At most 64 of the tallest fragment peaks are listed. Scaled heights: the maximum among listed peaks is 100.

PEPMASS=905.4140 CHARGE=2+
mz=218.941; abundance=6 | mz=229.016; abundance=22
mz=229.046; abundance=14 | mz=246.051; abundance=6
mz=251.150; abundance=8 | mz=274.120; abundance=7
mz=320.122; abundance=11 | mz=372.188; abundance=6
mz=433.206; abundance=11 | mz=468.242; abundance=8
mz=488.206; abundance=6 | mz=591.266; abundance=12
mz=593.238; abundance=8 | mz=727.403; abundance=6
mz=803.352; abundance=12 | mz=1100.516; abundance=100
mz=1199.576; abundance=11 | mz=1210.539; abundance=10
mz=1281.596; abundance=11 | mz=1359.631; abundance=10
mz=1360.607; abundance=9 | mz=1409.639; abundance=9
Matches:
* SYSLC(+57.02)VPVTPDAGC(+57.02)GAR (90%)
Elemental formula: C75H120N22O26S2
Monoisotopic mass: 1808.8186 Da
Precursor error: -2.8 ppm
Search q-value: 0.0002
Protein: UMP-CMP kinase 2, mitochondrial (CMPK2, Q5EBM0)
Organism: Homo sapiens
Explained peaks: y6 (591.266), y8 (803.352), y11 (1100.516), y12 (1199.576), y13 (1359.631), b3-H2O (320.122), b4-H2O (433.206), b5-H2O (593.238), internal-LC(+57.02) (274.120)

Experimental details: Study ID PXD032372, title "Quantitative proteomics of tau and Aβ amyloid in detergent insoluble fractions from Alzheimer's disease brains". Sample: Homo sapiens. Recorded for this sample: material: frontal cortex; clinical group: Alzheimer's disease. The protein sample was treated with trypsin for digestion. How were the spectra acquired? On Orbitrap Eclipse, using HCD.